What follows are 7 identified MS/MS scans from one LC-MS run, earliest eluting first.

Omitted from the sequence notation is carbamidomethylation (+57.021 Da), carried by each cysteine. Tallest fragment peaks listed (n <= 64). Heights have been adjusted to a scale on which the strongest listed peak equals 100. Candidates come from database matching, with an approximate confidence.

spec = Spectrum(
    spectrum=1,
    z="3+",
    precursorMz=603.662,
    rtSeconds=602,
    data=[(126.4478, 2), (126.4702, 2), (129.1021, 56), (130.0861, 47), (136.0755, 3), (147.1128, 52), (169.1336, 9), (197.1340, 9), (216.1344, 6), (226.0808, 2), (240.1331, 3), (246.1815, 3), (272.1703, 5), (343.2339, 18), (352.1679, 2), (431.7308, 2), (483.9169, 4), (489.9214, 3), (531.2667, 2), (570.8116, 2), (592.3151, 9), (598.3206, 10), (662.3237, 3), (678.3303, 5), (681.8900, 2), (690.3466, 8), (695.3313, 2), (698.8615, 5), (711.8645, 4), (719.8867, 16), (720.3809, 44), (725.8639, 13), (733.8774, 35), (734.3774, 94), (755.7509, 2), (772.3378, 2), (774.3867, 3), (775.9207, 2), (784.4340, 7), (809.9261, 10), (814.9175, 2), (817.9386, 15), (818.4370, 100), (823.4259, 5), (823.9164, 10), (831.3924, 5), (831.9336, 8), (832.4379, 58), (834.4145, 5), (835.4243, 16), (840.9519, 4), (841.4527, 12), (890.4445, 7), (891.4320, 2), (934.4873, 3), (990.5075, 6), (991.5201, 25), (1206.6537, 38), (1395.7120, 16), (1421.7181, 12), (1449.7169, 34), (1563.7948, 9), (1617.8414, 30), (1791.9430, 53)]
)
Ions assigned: {"y1": 147.1128, "y2": 246.1815, "y3": 343.2339, "y16^2": 840.9519, "b13": 1395.7120, "b14^2": 733.8774, "b15": 1563.7948, "b16^2": 831.9336, "y1-18": 129.1021, "y1-17": 130.0861, "y16-17^2": 832.4379, "b2-17": 226.0808, "b14-17": 1449.7169, "b16-17^2": 823.4259}
Proposed peptides:
  QNSTNSRPRPSLGAPVK - 90%

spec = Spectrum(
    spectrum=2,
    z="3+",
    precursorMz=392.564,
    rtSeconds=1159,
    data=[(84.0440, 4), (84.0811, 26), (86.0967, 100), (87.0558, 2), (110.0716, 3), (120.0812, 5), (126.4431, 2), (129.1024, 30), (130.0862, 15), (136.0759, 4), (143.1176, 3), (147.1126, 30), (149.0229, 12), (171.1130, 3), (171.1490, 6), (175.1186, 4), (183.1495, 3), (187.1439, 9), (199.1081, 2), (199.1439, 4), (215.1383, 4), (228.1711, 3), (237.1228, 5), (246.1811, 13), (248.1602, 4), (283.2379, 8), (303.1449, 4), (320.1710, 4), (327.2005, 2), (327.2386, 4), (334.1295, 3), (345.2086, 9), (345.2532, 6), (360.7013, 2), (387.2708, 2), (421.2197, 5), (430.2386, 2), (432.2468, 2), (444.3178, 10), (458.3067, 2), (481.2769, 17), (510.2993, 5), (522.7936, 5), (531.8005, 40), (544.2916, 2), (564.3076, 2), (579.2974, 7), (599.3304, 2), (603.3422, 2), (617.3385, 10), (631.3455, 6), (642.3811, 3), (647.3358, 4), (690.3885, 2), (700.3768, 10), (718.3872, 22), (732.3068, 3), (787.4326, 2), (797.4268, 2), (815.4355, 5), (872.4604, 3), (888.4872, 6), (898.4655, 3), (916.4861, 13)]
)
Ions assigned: {"y1": 147.1126, "y2": 248.1602, "y3": 345.2086, "y4": 432.2468, "y6": 642.3811, "y8^2": 481.2769, "y9^2": 531.8005, "b2": 215.1383, "y1-18": 129.1024, "y1-17": 130.0862, "y3-18": 327.2005, "y9-18^2": 522.7936, "a2": 187.1439, "PT-28 internal": 171.1130, "PT internal": 199.1081, "YR internal": 320.1710, "TYR internal": 421.2197, "imm K-17": 84.0811, "imm L/I": 86.0967, "imm Y": 136.0759}
Proposed peptides:
  ITYRPLSPTK - 99%

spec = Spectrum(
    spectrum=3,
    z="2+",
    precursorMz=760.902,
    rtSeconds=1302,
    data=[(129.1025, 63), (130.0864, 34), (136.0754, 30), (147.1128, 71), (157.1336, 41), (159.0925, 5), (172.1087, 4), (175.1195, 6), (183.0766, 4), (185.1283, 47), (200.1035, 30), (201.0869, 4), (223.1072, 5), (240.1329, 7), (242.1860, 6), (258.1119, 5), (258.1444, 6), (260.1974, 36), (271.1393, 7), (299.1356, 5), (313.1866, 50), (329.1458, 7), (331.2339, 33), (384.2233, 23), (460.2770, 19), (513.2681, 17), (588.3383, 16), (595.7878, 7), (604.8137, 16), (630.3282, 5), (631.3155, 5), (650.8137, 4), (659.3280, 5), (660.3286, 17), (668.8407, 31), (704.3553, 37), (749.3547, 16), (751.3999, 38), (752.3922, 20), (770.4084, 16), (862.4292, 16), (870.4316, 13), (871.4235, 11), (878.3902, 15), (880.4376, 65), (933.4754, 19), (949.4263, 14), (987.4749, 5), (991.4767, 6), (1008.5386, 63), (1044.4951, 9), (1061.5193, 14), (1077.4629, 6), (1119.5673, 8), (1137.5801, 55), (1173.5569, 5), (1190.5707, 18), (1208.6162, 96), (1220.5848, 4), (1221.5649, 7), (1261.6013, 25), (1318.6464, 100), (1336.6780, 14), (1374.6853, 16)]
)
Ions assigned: {"y1": 147.1128, "y2": 260.1974, "y3": 331.2339, "y4": 460.2770, "y5": 588.3383, "y6": 751.3999, "y7": 880.4376, "y8": 1008.5386, "y9": 1137.5801, "y10": 1208.6162, "y10^2": 604.8137, "y11": 1336.6780, "y11^2": 668.8407, "y12^2": 704.3553, "b2": 185.1283, "b3": 313.1866, "b4": 384.2233, "b5": 513.2681, "b7": 770.4084, "b8": 933.4754, "b9": 1061.5193, "b10": 1190.5707, "b10^2": 595.7878, "b11": 1261.6013, "b11^2": 631.3155, "b12": 1374.6853, "y1-18": 129.1025, "y1-17": 130.0864, "y2-18": 242.1860, "y7-18": 862.4292, "y9-18": 1119.5673, "y11-17^2": 660.3286, "b9-17": 1044.4951, "b10-17": 1173.5569, "a2": 157.1336, "precursor-17^2": 752.3922, "AQ-28 internal": 172.1087, "AE-18 internal": 183.0766, "AQ internal": 200.1035, "AE internal": 201.0869, "EK-18 internal": 240.1329, "EK internal": 258.1444, "AQA internal": 271.1393, "QAE internal": 329.1458, "imm Y": 136.0754}
Proposed peptides:
  LAQAEKEYQEALK - 99%

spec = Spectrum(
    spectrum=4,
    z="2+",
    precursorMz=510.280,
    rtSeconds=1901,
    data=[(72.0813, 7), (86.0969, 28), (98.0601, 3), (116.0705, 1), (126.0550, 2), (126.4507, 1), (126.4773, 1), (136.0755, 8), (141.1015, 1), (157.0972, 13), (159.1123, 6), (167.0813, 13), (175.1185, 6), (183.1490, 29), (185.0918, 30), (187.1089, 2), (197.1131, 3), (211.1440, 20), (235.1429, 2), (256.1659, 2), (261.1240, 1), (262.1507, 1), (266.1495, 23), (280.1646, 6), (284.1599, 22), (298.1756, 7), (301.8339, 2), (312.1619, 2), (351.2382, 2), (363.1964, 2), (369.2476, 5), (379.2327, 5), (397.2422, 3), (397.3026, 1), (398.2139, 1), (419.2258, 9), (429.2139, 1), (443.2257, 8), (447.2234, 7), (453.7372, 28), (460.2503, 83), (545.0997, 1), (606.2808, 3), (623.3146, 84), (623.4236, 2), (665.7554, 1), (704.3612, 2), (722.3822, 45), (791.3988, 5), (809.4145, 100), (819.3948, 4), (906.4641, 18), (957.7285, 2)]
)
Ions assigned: {"y1": 175.1185, "y2": 262.1507, "y3": 363.1964, "y4": 460.2503, "y5": 623.3146, "y5^2": 312.1619, "y6": 722.3822, "y7": 809.4145, "y8": 906.4641, "y8^2": 453.7372, "b2": 211.1440, "b3": 298.1756, "b4": 397.2422, "y4-17": 443.2257, "y7-18": 791.3988, "b3-18": 280.1646, "b4-18": 379.2327, "a2": 183.1490, "a4": 369.2476, "PS-28 internal": 157.0972, "SV-28 internal": 159.1123, "PS-18 internal": 167.0813, "PS internal": 185.0918, "SV internal": 187.1089, "YP internal": 261.1240, "PSV-18 internal": 266.1495, "PSV internal": 284.1599, "PSVY internal": 447.2234, "imm V": 72.0813, "imm L/I": 86.0969, "imm Y": 136.0755}
Proposed peptides:
  LPSVYPTSR - 99%

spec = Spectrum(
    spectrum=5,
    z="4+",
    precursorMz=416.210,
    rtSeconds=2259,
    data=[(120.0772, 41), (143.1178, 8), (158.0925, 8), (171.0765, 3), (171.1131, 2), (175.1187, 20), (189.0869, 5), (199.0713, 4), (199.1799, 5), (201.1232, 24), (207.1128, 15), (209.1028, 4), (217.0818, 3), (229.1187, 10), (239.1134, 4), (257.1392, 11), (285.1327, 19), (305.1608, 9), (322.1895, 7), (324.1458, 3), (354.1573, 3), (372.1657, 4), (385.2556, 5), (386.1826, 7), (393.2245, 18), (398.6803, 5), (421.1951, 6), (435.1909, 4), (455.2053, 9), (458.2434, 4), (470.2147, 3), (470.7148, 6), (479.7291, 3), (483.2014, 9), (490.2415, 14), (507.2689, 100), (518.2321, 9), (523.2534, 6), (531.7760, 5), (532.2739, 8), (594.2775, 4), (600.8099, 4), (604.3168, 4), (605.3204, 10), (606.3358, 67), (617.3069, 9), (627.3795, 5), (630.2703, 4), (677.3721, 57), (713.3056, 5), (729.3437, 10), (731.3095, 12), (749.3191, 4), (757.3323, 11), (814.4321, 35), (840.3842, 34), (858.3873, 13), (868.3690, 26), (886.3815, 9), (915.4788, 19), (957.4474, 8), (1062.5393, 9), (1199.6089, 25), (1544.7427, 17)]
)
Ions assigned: {"y1": 175.1187, "y2": 322.1895, "y3": 393.2245, "y4": 507.2689, "y5": 606.3358, "y6": 677.3721, "y7": 814.4321, "y8": 915.4788, "y8^2": 458.2434, "y9": 1062.5393, "y9^2": 531.7760, "y10": 1199.6089, "b2": 229.1187, "y1-17": 158.0925, "y2-17": 305.1608, "y4-17": 490.2415, "y13-18": 1544.7427, "a2": 201.1232, "AV-28 internal": 143.1178, "AV internal": 171.1131, "ES-28 internal": 189.0869, "ES-18 internal": 199.0713, "HA internal": 209.1028, "ES internal": 217.0818, "TH internal": 239.1134, "FH-28 internal": 257.1392, "FH internal": 285.1327, "SFH-18 internal": 354.1573, "SFH internal": 372.1657, "HFT internal": 386.1826}
Proposed peptides:
  VESFHFTHAVNAFR - 99%

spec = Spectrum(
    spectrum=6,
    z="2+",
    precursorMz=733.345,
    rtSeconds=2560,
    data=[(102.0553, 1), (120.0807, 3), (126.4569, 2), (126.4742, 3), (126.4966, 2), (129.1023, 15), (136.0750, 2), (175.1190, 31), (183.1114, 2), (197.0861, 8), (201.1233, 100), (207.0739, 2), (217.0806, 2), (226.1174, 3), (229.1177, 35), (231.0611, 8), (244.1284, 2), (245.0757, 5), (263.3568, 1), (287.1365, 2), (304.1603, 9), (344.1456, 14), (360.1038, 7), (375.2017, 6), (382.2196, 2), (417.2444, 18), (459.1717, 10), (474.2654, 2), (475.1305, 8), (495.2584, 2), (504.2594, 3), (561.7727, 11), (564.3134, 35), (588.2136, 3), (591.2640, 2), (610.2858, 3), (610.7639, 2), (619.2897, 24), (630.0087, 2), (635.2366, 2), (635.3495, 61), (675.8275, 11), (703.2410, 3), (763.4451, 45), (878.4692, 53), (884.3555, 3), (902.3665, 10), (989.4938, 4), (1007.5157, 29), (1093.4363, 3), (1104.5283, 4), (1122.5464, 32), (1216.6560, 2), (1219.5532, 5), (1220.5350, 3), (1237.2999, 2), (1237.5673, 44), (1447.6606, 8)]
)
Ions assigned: {"y1": 175.1190, "y2": 304.1603, "y3": 417.2444, "y4": 564.3134, "y5": 635.3495, "y6": 763.4451, "y7": 878.4692, "y8": 1007.5157, "y8^2": 504.2594, "y9": 1122.5464, "y9^2": 561.7727, "y10": 1237.5673, "y10^2": 619.2897, "y11^2": 675.8275, "b2": 229.1177, "b3": 344.1456, "b4": 459.1717, "b5": 588.2136, "b6": 703.2410, "b8": 902.3665, "y2-17": 287.1365, "y8-18": 989.4938, "y8-18^2": 495.2584, "y9-18": 1104.5283, "y10-18": 1219.5532, "y10-17": 1220.5350, "y10-18^2": 610.2858, "b8-18": 884.3555, "a2": 201.1233, "DE-28 internal": 217.0806, "DD internal": 231.0611, "DK internal": 244.1284, "DE internal": 245.0757, "DDE internal": 360.1038, "DDED internal": 475.1305, "imm E": 102.0553, "imm F": 120.0807}
Proposed peptides:
  DLDDEDKAFLER - 99%

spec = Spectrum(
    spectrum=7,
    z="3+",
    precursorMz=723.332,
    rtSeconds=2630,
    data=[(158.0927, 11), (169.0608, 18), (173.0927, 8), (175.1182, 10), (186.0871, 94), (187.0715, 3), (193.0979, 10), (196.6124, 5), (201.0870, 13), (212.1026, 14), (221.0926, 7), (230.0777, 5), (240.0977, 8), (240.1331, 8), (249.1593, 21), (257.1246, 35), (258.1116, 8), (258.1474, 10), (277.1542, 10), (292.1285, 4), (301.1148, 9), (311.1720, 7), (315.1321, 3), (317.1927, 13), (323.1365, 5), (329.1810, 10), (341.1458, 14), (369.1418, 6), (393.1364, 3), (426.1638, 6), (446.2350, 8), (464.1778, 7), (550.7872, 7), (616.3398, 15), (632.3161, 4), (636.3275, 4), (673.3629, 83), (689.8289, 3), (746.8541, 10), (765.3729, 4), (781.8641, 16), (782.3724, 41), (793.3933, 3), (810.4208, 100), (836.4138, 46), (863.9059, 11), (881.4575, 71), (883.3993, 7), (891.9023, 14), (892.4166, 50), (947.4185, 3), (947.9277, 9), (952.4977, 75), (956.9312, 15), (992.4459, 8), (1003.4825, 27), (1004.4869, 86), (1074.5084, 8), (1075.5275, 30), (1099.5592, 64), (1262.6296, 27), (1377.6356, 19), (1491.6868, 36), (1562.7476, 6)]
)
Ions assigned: {"y1": 175.1182, "y3": 317.1927, "y4": 446.2350, "y6": 616.3398, "y7": 673.3629, "y8": 810.4208, "y9": 881.4575, "y10": 952.4977, "y11": 1099.5592, "y12": 1262.6296, "y13": 1377.6356, "y14": 1491.6868, "y15": 1562.7476, "y15^2": 781.8641, "y17^2": 891.9023, "b2": 186.0871, "b3": 257.1246, "y8-17": 793.3933, "y17-17^2": 883.3993, "y18-18^2": 947.4185, "y18-17^2": 947.9277, "b2-17": 169.0608, "b3-17": 240.0977, "b4-17": 369.1418, "b5-17": 426.1638, "a2": 158.0927, "AE-28 internal": 173.0927, "EG internal": 187.0715, "GY-28 internal": 193.0979, "AE internal": 201.0870, "GY internal": 221.0926, "ND internal": 230.0777, "GYA internal": 292.1285, "AND internal": 301.1148, "NAE internal": 315.1321, "YAND internal": 464.1778}
Proposed peptides:
  ANAEGYANDYFAAHGGIEAAR - 99%

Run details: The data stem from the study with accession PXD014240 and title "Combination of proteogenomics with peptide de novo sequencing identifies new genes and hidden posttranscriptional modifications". Species: Sordaria macrospora. Sample conditions: strain: R19027 (wild type); genotype: wild type; genome: PRJNA391581; material: mycelium; time: 7 days; medium: BMM liquid medium; method: trypsin digestion, pH 8. The protease used was trypsin.